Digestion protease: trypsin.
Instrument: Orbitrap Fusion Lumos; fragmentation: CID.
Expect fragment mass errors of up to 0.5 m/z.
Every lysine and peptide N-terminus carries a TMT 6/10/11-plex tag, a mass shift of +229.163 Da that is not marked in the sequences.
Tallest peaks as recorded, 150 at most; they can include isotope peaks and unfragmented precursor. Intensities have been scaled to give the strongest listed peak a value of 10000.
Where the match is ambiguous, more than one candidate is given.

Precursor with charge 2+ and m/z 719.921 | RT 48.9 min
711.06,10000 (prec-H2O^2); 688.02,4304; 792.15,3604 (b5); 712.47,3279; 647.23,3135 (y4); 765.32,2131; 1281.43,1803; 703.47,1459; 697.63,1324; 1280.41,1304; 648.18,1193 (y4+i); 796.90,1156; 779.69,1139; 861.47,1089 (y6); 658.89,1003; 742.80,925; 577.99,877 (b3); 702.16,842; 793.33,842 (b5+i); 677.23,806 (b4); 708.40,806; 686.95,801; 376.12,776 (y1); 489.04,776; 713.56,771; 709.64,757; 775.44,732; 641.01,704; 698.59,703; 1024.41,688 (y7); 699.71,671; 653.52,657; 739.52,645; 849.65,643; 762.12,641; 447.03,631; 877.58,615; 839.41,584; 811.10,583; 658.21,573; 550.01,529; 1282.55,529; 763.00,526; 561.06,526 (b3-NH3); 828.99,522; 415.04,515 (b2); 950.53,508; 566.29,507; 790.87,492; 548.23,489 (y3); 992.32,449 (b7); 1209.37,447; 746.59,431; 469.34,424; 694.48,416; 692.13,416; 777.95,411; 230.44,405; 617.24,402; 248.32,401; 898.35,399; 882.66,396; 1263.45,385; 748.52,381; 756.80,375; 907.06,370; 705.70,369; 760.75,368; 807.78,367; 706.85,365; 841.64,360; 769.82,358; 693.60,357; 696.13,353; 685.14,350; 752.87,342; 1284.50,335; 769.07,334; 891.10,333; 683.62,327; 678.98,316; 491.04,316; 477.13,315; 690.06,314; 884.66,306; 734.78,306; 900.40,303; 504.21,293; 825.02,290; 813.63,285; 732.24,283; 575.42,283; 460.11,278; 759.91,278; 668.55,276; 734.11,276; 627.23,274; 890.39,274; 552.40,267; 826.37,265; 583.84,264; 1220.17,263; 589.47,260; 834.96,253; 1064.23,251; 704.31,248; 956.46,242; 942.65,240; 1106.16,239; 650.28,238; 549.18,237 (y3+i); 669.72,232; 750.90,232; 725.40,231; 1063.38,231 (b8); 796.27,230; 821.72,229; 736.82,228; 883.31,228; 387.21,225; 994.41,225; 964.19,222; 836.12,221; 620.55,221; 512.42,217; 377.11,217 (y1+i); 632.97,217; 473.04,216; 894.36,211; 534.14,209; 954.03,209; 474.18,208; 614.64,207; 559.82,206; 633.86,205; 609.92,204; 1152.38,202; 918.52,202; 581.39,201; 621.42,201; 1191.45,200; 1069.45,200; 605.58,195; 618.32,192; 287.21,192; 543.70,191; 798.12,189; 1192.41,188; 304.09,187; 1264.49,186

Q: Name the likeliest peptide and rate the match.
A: GQYVDVTAK - near certain

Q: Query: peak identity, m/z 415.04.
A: The identity of the m/z 415.04 peak is b2: the first 2 residues (GQ), charge 1+.

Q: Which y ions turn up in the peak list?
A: y1, y3, y4, y6 and y7.